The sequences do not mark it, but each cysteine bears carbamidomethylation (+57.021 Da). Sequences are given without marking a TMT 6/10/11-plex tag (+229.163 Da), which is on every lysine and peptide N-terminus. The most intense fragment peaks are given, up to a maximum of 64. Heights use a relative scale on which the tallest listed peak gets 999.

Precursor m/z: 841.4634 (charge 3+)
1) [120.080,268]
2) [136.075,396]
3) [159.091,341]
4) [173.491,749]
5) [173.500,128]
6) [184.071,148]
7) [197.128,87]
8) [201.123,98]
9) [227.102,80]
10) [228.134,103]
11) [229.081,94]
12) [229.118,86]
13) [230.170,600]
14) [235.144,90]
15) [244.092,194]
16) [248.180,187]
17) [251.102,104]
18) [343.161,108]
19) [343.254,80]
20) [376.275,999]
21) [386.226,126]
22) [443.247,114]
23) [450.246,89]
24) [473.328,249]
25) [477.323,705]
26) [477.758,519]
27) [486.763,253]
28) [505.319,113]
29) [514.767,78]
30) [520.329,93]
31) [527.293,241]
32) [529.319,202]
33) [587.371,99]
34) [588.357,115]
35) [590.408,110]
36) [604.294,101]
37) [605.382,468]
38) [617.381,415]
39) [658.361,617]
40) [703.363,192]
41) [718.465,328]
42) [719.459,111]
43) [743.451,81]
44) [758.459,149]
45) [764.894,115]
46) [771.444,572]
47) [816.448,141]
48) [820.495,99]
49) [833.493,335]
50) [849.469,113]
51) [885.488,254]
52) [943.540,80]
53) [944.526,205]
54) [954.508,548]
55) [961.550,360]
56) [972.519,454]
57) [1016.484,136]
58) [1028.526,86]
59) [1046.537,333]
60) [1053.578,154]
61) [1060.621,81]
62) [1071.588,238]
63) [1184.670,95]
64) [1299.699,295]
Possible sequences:
* LADEINSVIDYVQDIQTK, probability 99%
Molecular formula: C106[13C]8H186N24[15N]2O37; Calculated mass: 2521.3681 Da; Error: +0.1 ppm; Intensity explained: 61%; Backbone bonds with an ion: 16 of 17; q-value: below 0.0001; Order not fixed by the main ion series: A2-D3
Annotated peaks: {"136.08": "immonium Y", "201.12": "int ID-CO", "228.13": "int IN", "229.12": "int ID", "230.17": "tag ion", "244.09": "int QD", "343.16": "int VQD", "343.25": "b1", "376.28": "y1", "477.32": "y2", "529.32": "b3", "587.37": "y3-H2O", "588.36": "y3-NH3", "605.38": "y3", "658.36": "b4", "718.47": "y4", "743.45": "a5", "771.44": "b5", "833.49": "y5", "885.49": "b6", "943.54": "y6-H2O", "944.53": "y6-NH3", "954.51": "b7-H2O", "961.55": "y6", "972.52": "b7", "1046.54": "y16-NH3^2", "1053.58": "b8-H2O", "1060.62": "y7", "1071.59": "b8", "1184.67": "b9", "1299.70": "b10"}

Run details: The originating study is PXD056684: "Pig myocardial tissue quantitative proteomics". Organism(s): Sus scrofa domesticus. Sample details: strain: Large White; material: myocardial tissue. The digestion used trypsin. Which instrument and fragmentation? Orbitrap Fusion and HCD.